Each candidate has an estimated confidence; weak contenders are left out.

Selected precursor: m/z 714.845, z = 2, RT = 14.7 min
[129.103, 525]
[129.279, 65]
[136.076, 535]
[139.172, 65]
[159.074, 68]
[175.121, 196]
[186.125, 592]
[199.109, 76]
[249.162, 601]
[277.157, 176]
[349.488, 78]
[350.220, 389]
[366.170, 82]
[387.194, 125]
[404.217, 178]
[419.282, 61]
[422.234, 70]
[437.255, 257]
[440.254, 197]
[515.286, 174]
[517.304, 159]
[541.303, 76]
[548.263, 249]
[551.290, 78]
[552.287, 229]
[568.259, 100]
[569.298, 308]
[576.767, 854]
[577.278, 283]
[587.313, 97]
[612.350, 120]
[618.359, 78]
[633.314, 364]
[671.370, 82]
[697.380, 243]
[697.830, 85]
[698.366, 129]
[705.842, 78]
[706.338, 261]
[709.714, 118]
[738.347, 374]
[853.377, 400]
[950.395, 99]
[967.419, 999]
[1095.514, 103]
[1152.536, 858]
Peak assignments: 175.121 y1 +R, 437.255 y3 +YV, 552.287 y4 +D, 738.347 y6 +AD, 853.377 y7 +D, 967.419 y8 +N, 1095.514 y9 +K, 548.263 y9 2+, 1152.536 y10 +G, 576.767 y10 2+, 633.314 y11 2+ +L, 277.157 b2 +YL, 950.395 y8-NH3, 568.259 y10-NH3 2+, 249.162 a2, 705.842 prec-H2O 2+, 706.338 prec-NH3 2+, 186.125 internal GK, 136.076 Imm-Y
Proposed sequence: YLGKNDADDYVR, probability 99%
Share of listed intensity explained: 65% | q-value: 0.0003 | Protein: Adenylyl-sulfate reductase subunit alpha (aprA, A0A4P6HRV0) | Protein positions: 80-91 | Observed mass: 1427.675 Da

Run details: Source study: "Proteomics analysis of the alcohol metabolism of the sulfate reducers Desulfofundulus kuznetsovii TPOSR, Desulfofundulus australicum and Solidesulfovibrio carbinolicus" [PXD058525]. Recorded for this sample: material: cells; genotype: wild type; treatment: electron donor: ethanol; dose: 20 mM; medium: sulfate basal medium with cobalt and vitamin B12; time: mid-exponential phase. Peptides were produced with trypsin as the protease. Acquisition: HCD on Orbitrap Exploris 480.